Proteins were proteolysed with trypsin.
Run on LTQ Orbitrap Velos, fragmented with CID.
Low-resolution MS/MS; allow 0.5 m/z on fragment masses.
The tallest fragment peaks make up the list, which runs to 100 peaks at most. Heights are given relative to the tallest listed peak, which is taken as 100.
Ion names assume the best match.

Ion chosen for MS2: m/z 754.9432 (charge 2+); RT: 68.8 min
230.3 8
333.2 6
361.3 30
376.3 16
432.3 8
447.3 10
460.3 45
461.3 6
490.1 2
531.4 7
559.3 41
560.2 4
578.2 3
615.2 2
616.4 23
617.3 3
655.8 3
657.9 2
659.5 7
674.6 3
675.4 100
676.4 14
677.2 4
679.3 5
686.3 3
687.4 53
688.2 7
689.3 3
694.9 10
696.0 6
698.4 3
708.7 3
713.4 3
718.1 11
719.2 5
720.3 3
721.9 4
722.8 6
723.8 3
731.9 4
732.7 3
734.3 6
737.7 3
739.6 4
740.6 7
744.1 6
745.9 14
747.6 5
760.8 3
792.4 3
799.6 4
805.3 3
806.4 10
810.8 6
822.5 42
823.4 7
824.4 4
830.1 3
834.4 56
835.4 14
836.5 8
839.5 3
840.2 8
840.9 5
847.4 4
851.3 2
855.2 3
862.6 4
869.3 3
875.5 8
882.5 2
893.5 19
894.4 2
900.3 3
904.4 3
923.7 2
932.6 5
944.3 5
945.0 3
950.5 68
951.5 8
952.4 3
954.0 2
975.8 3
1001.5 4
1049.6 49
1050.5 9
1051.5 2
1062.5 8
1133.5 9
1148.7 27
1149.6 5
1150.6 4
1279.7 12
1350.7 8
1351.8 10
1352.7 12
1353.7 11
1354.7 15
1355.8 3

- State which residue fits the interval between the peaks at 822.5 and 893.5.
  Subtraction gives 71.0, which matches the residue mass of alanine (A) (71.0).

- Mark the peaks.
  376.3: y1 +K(+229.16)
447.3: y2 +A
675.4: y4 +PM
822.5: y5 +F
893.5: y6 +A
950.5: y7 +G
1049.6: y8 +V
1148.7: y9 +V
361.3: b1 +(+229.16)-M
460.3: b2 +V
559.3: b3 +V
616.4: b4 +G
687.4: b5 +A
834.4: b6 +F
1062.5: b8 +PM
1133.5: b9 +A
875.5: y6-H2O
333.2: a1
432.3: a2
531.4: a3
806.4: a6
745.9: parent-H2O++
461.3: b2 isotope
560.2: b3 isotope
617.3: b4 isotope
676.4: y4 isotope
688.2: b5 isotope
823.4: y5 isotope
835.4: b6 isotope
894.4: y6 isotope
951.5: y7 isotope
1050.5: y8 isotope
1149.6: y9 isotope

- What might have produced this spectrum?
  #1 (+229.16)-MVVGAFPMAK(+229.16): almost certain

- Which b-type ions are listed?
  b1, b2, b3, b4, b5, b6, b8 and b9.

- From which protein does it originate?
  Optic atrophy 3 protein homolog (Opa3, Q505D7), residues 1 to 10.

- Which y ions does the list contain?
  y1, y2, y4, y5, y6, y7, y8 and y9.

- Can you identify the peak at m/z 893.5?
  You are looking at y6 at m/z 893.5, which corresponds to the last 6 residues (AFPMAK), charge 1+.